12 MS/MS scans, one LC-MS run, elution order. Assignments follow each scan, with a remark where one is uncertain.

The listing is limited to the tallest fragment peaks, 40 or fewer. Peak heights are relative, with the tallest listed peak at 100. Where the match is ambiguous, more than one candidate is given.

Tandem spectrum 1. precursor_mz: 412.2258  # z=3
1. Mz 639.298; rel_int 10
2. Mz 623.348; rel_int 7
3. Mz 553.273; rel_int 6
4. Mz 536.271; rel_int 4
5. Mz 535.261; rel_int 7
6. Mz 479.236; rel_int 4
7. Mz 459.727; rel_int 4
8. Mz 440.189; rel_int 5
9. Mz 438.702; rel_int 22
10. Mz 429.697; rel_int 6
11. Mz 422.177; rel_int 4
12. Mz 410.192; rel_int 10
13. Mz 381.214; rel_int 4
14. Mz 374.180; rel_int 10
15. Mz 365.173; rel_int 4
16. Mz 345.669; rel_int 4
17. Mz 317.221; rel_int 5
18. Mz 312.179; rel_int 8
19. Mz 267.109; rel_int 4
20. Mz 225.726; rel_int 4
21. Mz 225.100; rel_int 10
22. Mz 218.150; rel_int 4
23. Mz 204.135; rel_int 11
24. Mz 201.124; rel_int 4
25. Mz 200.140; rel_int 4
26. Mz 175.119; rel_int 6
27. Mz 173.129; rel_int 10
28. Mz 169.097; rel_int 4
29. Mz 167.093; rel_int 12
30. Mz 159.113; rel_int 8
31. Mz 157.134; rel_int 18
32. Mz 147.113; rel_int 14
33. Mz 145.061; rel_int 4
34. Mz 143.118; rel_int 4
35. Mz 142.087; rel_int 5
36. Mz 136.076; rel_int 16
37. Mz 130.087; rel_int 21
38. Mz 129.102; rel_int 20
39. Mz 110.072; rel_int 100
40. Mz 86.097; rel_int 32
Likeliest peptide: no peptide assigned

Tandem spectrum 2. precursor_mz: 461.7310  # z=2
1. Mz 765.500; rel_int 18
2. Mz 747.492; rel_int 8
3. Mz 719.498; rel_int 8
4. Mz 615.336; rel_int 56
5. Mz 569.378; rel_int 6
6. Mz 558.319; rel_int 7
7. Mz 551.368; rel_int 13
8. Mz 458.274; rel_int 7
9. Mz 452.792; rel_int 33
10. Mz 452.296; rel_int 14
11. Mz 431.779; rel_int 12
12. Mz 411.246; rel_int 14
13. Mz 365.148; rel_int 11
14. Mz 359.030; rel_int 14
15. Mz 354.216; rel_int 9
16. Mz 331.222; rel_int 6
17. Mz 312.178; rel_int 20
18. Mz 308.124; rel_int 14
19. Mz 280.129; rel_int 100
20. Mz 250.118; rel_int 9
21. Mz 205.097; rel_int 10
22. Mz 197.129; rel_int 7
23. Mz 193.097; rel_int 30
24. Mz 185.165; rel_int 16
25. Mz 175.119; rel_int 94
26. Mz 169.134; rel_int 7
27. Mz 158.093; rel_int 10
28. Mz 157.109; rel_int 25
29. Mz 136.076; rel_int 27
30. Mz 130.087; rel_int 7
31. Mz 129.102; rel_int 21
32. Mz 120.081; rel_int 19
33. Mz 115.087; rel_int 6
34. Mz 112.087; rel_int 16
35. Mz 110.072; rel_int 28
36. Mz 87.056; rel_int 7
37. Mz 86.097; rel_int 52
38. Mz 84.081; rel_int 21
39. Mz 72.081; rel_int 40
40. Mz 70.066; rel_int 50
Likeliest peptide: [+57.0215]-SYGFVHR
Confidence in the match: likely
Ions assigned:
72.08 → imm V
110.07 → imm H
112.09 → imm R-NH3
120.08 → imm F
136.08 → imm Y
157.11 → y1-H2O
158.09 → y1-NH3
175.12 → y1
205.10 → int(GF)
280.13 → a2
308.12 → b2
312.18 → y2
365.15 → b3
411.25 → y3
558.32 → y4
615.34 → y5

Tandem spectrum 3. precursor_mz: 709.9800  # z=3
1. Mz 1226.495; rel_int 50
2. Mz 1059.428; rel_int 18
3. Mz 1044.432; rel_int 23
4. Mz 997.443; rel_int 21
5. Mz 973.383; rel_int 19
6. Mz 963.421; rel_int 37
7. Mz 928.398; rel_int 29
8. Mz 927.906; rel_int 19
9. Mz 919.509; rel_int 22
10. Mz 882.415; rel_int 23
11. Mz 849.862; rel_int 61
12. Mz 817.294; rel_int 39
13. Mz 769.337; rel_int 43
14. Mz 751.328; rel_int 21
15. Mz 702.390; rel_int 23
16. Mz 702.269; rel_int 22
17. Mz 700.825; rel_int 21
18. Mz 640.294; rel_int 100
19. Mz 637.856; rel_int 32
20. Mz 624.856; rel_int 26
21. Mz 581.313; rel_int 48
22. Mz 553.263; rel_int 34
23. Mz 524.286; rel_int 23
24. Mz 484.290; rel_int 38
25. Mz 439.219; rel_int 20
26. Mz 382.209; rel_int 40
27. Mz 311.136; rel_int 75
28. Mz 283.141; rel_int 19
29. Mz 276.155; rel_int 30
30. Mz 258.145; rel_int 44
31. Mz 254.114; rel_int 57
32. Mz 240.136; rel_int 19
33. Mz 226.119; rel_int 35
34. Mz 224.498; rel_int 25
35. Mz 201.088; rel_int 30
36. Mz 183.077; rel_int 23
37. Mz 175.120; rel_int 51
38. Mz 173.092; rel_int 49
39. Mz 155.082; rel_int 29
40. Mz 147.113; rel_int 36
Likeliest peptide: EAAGVGERDEDDLESGGYEK picked at isotope +2
Confidence in the match: near certain
Calculated monoisotopic mass: 2124.9084 Da
Matched intensity: 56%
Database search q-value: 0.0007
Ions assigned:
147.11 → y1
173.09 → a2
183.08 → b2-H2O
201.09 → b2
254.11 → b3-H2O
258.15 → y2-H2O
276.16 → y2
311.14 → b4-H2O
439.22 → y3
553.26 → y5
640.29 → y6
751.33 → y7-H2O
769.34 → y7
849.86 → y15²⁺
882.42 → y8
927.91 → y17²⁺
963.42 → y18²⁺
997.44 → y9
1226.50 → b12-H2O

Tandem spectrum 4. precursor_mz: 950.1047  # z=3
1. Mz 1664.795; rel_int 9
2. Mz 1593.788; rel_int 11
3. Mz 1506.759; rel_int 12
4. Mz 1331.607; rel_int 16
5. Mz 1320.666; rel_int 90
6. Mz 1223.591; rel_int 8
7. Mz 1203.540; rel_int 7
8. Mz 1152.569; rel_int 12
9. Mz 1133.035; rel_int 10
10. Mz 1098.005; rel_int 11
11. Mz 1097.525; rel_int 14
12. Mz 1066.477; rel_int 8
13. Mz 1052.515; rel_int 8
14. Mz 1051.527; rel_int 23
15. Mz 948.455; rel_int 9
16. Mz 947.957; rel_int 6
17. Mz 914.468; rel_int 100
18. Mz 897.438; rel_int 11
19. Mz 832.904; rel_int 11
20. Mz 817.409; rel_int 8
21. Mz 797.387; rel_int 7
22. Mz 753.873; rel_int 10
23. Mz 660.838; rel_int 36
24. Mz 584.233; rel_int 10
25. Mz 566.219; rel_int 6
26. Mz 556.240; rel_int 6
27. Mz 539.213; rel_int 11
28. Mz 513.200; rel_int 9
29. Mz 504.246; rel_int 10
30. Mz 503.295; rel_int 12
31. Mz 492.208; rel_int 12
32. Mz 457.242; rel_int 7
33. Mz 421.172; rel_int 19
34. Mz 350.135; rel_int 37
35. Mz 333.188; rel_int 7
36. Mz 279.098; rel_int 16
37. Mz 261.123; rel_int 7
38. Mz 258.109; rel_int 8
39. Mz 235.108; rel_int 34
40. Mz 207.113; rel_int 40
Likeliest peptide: no reliable match

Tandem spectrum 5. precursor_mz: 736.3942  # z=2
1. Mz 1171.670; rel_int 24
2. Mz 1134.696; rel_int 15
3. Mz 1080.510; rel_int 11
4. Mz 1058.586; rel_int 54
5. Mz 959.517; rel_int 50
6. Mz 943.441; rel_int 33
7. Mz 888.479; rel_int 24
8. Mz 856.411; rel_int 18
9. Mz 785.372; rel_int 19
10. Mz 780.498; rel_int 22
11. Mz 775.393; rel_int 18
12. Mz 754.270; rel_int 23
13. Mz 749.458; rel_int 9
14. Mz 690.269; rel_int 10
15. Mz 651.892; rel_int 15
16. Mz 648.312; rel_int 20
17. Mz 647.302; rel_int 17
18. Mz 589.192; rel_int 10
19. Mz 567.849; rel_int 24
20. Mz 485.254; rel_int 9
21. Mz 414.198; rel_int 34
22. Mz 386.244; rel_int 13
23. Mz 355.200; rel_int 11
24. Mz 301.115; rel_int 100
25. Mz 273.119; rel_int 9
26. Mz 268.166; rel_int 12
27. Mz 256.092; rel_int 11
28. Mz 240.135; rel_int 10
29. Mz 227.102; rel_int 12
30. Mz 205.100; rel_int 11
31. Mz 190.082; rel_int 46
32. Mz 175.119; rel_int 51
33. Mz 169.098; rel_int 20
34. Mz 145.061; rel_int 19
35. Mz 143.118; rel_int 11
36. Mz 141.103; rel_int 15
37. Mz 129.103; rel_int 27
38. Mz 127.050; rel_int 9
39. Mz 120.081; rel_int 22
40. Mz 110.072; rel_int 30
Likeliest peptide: [+57.0215]-DQIVALKEEVDR
Confidence in the match: toss-up
Next best: D[+57.0215]QIVALKEEVDR [long shot]
The site of the modification is ambiguous.
Ions assigned for the first candidate:
145.06 → a1
175.12 → y1
273.12 → a2
301.12 → b2
414.20 → b3
647.30 → y5
775.39 → y6
888.48 → y7
959.52 → y8
1058.59 → y9
1171.67 → y10

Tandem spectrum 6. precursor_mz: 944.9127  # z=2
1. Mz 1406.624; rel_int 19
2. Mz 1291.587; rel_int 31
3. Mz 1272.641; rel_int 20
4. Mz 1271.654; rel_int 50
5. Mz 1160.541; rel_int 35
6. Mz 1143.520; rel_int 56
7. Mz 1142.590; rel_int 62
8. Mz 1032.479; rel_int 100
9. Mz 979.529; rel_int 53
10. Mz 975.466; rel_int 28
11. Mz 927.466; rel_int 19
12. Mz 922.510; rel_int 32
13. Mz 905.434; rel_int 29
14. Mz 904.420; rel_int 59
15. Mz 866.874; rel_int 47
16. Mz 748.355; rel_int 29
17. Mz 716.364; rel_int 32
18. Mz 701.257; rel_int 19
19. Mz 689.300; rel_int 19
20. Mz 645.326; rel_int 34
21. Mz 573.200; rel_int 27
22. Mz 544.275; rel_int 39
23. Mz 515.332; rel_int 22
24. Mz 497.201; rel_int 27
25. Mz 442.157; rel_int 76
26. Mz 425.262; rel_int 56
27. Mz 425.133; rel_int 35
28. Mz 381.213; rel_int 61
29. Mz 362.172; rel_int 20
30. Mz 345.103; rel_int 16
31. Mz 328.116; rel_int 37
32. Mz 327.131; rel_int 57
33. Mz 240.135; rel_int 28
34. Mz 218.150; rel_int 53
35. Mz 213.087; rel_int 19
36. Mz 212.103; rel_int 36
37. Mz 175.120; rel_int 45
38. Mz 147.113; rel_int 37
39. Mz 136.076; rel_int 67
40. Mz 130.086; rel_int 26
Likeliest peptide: GVPNDN[+0.9840]MQGAGMATYYAK
Confidence in the match: likely
Next best: GVPN[+0.9840]DNMQGAGMATYYAK [long shot]
The site of the modification is ambiguous.
Ions assigned for the first candidate:
130.09 → y1-NH3
136.08 → imm Y
147.11 → y1
212.10 → int(PN)
218.15 → y2
327.13 → int(YY)
345.10 → int(NDN[+0.9840])
381.21 → y3
442.16 → int(PNDN[+0.9840])
544.28 → y4
573.20 → int(PNDN[+0.9840]M)
645.33 → y5
701.26 → int(PNDN[+0.9840]MQ)
716.36 → y6
866.87 → y16²⁺
904.42 → y8
975.47 → y9
1032.48 → y10
1143.52 → y11-NH3
1160.54 → y11
1291.59 → y12
1406.62 → y13

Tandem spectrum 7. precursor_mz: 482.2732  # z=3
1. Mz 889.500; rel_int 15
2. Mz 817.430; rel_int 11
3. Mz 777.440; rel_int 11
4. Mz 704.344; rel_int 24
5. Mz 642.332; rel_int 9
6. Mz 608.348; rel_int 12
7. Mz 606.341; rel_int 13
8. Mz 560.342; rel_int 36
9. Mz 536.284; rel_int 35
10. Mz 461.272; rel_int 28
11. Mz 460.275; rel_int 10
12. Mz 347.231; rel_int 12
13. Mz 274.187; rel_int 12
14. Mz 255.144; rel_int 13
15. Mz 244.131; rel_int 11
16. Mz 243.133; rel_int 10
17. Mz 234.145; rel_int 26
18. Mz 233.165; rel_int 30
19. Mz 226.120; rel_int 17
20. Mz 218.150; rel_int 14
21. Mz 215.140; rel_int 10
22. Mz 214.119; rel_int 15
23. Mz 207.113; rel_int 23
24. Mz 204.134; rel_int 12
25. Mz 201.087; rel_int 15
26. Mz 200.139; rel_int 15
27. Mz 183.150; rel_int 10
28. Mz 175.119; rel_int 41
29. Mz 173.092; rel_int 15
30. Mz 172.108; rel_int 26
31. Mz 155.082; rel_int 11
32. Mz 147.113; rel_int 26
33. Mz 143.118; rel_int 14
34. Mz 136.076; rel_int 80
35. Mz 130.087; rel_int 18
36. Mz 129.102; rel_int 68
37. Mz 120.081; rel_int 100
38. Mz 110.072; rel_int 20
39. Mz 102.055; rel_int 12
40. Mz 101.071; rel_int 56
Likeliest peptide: [+57.0215]-AADKIDTIVNLSK
Confidence in the match: toss-up
Next best: AADK[+57.0215]IDTIVNLSK [long shot]
The site of the modification is ambiguous.
Ions assigned for the first candidate:
101.07 → a1
129.10 → y1-H2O
130.09 → y1-NH3
147.11 → y1
172.11 → a2
234.15 → y2
347.23 → y3
461.27 → y4
560.34 → y5
606.34 → b11²⁺
889.50 → y8

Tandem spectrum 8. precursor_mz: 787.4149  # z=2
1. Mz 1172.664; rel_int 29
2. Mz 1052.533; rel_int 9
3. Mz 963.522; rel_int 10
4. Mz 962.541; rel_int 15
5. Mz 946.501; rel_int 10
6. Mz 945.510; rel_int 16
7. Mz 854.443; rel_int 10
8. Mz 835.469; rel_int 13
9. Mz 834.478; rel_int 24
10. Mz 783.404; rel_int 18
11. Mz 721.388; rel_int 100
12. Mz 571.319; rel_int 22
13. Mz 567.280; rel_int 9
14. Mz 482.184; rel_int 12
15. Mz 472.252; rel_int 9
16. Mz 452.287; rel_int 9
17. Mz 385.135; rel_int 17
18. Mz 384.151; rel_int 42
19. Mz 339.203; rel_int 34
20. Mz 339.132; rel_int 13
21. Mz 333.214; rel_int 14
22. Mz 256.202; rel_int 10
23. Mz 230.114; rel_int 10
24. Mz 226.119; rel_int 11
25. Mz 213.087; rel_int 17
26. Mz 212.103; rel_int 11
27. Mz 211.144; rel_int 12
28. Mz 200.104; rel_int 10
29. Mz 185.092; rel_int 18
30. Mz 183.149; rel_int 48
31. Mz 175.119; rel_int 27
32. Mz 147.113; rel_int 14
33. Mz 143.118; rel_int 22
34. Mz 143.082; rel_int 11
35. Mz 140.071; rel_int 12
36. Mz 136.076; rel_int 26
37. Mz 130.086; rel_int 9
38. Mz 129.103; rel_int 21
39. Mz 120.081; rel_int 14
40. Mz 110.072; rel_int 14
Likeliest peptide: QTGDPIQIPAGYSVK
Confidence in the match: near certain
Calculated monoisotopic mass: 1572.8148 Da
Mass error: +0.3 ppm
Matched intensity: 65%
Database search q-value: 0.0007
Ions assigned:
129.10 → y1-H2O
130.09 → y1-NH3
136.08 → imm Y
147.11 → y1
183.15 → int(PI-CO)
211.14 → int(PI)
212.10 → b2-H2O
213.09 → b2-NH3
226.12 → int(PAG)
230.11 → b2
333.21 → y3
339.20 → int(PIQ)
384.15 → b4-H2O
385.14 → b4-NH3
452.29 → int(PIQI)
482.18 → b5-NH3
721.39 → y7
834.48 → y8
945.51 → y9-NH3
962.54 → y9
1172.66 → y11

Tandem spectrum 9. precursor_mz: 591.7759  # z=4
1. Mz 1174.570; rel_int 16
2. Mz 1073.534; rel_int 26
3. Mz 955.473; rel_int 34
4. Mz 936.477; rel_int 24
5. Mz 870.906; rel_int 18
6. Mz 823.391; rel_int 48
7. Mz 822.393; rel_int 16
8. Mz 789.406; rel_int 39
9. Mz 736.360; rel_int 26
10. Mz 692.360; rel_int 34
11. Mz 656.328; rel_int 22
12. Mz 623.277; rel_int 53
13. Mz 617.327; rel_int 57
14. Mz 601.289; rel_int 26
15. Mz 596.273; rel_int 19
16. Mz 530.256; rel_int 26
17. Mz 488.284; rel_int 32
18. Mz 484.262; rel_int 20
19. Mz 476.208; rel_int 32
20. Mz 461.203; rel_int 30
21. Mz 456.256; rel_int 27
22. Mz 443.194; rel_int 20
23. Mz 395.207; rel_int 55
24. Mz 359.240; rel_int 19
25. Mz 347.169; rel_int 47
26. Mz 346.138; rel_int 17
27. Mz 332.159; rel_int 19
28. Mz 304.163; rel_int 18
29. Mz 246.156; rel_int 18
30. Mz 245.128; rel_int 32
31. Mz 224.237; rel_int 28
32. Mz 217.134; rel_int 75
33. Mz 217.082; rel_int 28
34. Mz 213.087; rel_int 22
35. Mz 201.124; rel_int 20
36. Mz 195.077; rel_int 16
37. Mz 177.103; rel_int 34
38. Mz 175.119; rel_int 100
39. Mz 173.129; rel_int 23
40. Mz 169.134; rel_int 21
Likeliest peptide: PFSEYPGSGMHTHLSLFEGDR
Confidence in the match: near certain
Calculated monoisotopic mass: 2363.0641 Da
Mass error: +4.4 ppm
Matched intensity: 55%
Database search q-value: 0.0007
Ions assigned:
173.13 → int(LS-CO)
175.12 → y1
201.12 → int(LS)
217.08 → int(SE)
217.13 → a2
245.13 → b2
304.16 → a3
332.16 → b3
347.17 → y3
443.19 → b4-H2O
461.20 → b4
476.21 → y4
623.28 → y5
656.33 → y11²⁺
736.36 → y6
823.39 → y7
870.91 → y16²⁺
936.48 → y8
1073.53 → y9
1174.57 → y10

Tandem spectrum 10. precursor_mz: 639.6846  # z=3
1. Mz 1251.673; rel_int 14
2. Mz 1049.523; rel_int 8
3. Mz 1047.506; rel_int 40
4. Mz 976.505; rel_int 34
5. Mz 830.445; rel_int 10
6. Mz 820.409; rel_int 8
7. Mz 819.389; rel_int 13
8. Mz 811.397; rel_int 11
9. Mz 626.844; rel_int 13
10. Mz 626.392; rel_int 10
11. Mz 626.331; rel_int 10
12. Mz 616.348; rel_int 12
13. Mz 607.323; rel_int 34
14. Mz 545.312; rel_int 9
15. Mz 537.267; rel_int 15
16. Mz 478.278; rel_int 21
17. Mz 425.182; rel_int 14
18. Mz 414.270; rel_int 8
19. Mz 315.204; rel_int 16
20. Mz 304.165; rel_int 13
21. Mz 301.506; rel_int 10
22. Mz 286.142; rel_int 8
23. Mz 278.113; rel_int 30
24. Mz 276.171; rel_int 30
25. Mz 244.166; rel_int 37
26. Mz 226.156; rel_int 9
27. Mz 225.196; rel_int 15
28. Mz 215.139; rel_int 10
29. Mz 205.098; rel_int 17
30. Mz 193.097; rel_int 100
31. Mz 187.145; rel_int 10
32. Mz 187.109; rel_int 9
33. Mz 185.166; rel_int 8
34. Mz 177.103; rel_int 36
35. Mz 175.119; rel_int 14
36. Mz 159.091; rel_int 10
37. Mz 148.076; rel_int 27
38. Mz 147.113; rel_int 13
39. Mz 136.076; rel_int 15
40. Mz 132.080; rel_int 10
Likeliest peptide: [+57.0215]-YGFIKPPAGVDVAMVAPK
Confidence in the match: likely
Ions assigned:
136.08 → imm Y
147.11 → y1
193.10 → a1
226.16 → y2-H2O
244.17 → y2
278.11 → b2
286.14 → int(DVA)
315.20 → y3
414.27 → y4
425.18 → b3
537.27 → int(PPAGVD)
545.31 → y5
616.35 → y6
830.45 → y8
1251.67 → y13

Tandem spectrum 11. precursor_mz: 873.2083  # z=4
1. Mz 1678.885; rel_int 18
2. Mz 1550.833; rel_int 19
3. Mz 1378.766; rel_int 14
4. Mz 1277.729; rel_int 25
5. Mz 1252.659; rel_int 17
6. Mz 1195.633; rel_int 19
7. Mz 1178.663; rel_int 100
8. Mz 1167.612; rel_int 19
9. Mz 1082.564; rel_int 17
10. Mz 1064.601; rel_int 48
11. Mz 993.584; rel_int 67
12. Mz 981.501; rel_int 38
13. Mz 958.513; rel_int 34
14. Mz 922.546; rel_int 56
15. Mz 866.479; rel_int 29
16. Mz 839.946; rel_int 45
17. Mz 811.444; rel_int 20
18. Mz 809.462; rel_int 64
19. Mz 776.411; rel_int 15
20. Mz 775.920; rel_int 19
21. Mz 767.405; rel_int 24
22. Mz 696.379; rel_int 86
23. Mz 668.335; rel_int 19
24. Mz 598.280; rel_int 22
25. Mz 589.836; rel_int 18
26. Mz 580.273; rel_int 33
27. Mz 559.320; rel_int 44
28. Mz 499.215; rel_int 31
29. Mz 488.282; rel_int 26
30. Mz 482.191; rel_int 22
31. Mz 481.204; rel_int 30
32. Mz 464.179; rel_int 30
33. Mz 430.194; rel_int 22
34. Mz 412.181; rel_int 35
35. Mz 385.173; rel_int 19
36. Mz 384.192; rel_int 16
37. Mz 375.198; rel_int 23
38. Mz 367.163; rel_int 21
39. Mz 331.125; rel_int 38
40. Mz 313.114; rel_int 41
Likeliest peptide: GGDTVSVPGERVEVVDTIGAGDTVNAALLHALAER picked at isotope +1
Confidence in the match: near certain
Calculated monoisotopic mass: 3487.7907 Da
Matched intensity: 71%
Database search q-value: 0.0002
Ions assigned:
313.11 → b4-H2O
331.13 → b4
375.20 → y3
412.18 → b5-H2O
430.19 → b5
488.28 → y4
499.22 → b6-H2O
559.32 → y5
589.84 → y11²⁺
598.28 → b7-H2O
668.34 → int(PGERVE)
696.38 → y6
767.41 → y15-NH3²⁺
775.92 → y15²⁺
809.46 → y7
811.44 → y16²⁺
839.95 → y17²⁺
922.55 → y8
958.51 → y28³⁺
993.58 → y9
1178.66 → y11
1277.73 → y12
1378.77 → y13
1550.83 → y15
1678.89 → y17

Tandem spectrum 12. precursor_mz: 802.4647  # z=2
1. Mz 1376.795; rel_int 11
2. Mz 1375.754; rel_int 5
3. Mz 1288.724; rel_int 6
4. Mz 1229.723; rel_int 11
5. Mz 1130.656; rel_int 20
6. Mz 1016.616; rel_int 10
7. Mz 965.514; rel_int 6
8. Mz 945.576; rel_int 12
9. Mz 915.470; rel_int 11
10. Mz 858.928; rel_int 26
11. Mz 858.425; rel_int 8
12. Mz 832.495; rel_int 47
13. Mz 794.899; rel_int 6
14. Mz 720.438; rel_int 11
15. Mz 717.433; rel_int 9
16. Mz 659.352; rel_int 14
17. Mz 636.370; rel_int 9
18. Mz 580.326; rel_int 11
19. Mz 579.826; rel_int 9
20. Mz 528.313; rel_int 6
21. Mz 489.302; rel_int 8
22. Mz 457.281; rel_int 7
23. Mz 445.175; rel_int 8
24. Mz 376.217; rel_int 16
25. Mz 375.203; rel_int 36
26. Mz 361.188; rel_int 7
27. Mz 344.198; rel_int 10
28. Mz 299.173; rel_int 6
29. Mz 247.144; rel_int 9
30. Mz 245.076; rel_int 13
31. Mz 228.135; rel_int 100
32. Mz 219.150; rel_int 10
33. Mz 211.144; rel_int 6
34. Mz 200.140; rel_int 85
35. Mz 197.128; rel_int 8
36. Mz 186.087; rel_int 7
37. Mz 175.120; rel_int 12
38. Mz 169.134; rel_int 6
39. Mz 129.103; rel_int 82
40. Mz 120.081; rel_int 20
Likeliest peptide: [+57.0215]-VAFVNALPVFIAGTK
Confidence in the match: likely
Ions assigned:
120.08 → imm F
129.10 → a1
169.13 → int(PV-CO)
186.09 → int(NA)
197.13 → int(PV)
200.14 → a2
211.14 → int(LP)
219.15 → int(FV-CO)
228.14 → b2
247.14 → int(FV)
299.17 → int(NAL)
344.20 → int(PVF)
361.19 → int(FVN)
375.20 → b3
376.22 → y4
457.28 → int(LPVF)
489.30 → y5
636.37 → y6
659.35 → b6
717.43 → y7-H2O
832.50 → y8
945.58 → y9
1016.62 → y10
1130.66 → y11
1229.72 → y12
1376.80 → y13

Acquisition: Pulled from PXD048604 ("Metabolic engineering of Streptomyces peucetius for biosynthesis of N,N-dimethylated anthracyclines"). The sample material stems from Streptomyces peucetius subsp. caesius. Protein digestion was performed with trypsin. Acquisition details: instrument Q Exactive HF, fragmentation HCD.